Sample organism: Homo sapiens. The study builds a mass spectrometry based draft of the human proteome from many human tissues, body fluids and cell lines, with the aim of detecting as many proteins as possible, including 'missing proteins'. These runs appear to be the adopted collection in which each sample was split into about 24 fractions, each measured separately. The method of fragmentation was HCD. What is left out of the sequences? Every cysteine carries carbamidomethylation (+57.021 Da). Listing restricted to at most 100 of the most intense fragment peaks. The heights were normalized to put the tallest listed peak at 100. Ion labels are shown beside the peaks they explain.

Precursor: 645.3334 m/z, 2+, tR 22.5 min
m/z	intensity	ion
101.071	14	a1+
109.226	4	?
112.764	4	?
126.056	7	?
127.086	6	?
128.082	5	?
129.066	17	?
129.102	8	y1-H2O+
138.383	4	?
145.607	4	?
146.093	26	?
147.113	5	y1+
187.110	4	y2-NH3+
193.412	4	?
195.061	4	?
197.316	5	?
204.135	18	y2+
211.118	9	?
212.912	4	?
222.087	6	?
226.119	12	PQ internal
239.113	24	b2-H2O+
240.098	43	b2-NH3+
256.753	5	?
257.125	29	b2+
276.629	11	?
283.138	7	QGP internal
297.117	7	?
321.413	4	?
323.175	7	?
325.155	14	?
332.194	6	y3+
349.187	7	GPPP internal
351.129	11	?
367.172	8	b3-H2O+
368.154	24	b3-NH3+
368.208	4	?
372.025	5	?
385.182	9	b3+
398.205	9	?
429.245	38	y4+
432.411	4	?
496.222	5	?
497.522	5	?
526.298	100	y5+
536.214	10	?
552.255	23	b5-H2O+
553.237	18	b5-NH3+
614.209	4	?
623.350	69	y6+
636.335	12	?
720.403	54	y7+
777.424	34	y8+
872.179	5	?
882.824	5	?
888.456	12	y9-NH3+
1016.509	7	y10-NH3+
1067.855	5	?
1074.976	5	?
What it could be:
#1 QQQQGPPPPQGK [very high, 99%]
Modifications: none
Molecular formula: C55H88N18O18
Theoretical neutral mass: 1288.6524 Da
Mass error: -0.1 ppm
Share of listed intensity explained: 70%
Bonds covered: 10 of 11
Protein's organism: Homo sapiens
Neutral mass: 1288.652 Da